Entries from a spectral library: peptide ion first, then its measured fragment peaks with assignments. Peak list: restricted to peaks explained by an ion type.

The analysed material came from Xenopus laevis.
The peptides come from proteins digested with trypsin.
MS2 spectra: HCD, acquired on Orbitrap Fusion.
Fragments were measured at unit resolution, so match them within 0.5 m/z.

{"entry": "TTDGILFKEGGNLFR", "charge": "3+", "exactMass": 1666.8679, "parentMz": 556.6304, "msms": [[157.2, 35, "y1-18"], [175.1, 100, "y1"], [185.1, 43, "b2-18"], [203.2, 30, "b2"], [432.1, 26, "y11^3"], [460.7, 52, "y8^2"], [534.6, 23, "y9^2"], [591.3, 31, "y10^2"], [663.2, 43, "y6"], [675.7, 29, "y12^2"], [733.4, 76, "y13^2"], [784.0, 35, "y14^2"], [792.4, 63, "y7"], [920.4, 52, "y8"], [921.4, 34, "y8 isotope"], [1067.5, 41, "y9"], [1068.5, 31, "y9 isotope"], [1180.5, 21, "y10"]]}
Probability correct: 99%

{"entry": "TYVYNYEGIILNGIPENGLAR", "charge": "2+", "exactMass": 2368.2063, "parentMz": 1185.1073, "msms": [[175.2, 9, "y1"], [237.2, 14, "a2"], [265.1, 23, "b2"], [364.1, 8, "b3"], [530.4, 12, "y5"], [756.4, 100, "y7"], [757.3, 40, "y7 isotope"], [804.4, 7, "b6"], [926.6, 17, "y9"], [927.4, 8, "y9 isotope"], [973.4, 11, "b8-17"], [1022.6, 12, "y10-18"], [1040.6, 22, "y10"], [1041.5, 16, "y10 isotope"], [1086.6, 7, "b9-17"], [1153.6, 34, "y11"], [1154.6, 30, "y11 isotope"], [1266.6, 29, "y12"], [1267.7, 27, "y12 isotope"], [1436.7, 19, "y14"], [1437.7, 22, "y14 isotope"], [1565.9, 21, "y15"], [1566.9, 10, "y15 isotope"]]}
Probability correct: 99%

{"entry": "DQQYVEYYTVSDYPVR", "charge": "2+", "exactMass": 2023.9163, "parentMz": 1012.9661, "msms": [[136.2, 11, "imm Y"], [244.1, 53, "b2"], [355.2, 13, "b3-17"], [371.2, 26, "y3"], [372.1, 54, "b3"], [373.1, 12, "b3 isotope"], [507.2, 19, "a4"], [534.2, 42, "y4"], [535.2, 54, "b4"], [536.2, 12, "b4 isotope"], [634.3, 18, "b5"], [736.3, 33, "y6"], [737.3, 11, "y6 isotope"], [835.4, 12, "y7"], [936.5, 46, "y8"], [937.5, 12, "y8 isotope"], [1099.5, 59, "y9"], [1100.4, 32, "y9 isotope"], [1262.5, 48, "y10"], [1263.5, 37, "y10 isotope"], [1391.6, 100, "y11"], [1392.6, 51, "y11 isotope"], [1490.6, 59, "y12"], [1653.8, 16, "y13"], [1654.7, 31, "b13"]]}
Probability correct: 99%